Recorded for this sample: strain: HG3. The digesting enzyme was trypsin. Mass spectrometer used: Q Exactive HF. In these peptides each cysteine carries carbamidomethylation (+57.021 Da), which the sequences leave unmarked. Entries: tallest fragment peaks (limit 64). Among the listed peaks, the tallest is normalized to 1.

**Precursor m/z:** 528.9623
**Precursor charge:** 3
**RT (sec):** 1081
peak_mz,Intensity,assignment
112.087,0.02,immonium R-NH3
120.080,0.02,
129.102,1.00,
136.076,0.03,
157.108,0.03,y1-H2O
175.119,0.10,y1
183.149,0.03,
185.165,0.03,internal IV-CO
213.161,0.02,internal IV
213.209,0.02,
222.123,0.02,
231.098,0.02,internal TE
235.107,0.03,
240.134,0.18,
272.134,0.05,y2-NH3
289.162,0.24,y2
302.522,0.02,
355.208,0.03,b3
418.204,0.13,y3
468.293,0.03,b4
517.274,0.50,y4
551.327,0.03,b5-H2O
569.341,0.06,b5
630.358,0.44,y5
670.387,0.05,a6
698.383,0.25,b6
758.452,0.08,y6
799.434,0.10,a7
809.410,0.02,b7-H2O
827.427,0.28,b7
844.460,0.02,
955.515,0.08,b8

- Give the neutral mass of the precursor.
  1583.865 Da [(m/z − 1.00728) × 3].

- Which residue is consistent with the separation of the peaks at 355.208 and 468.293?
  Between the peaks lies a gap of 113.085, matching leucine or isoleucine (L/I), for which the residue mass is 113.084.

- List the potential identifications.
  {"RPTLTEEKIVENR": 0.99}

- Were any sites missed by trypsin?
  1, on the C-terminal side of K8.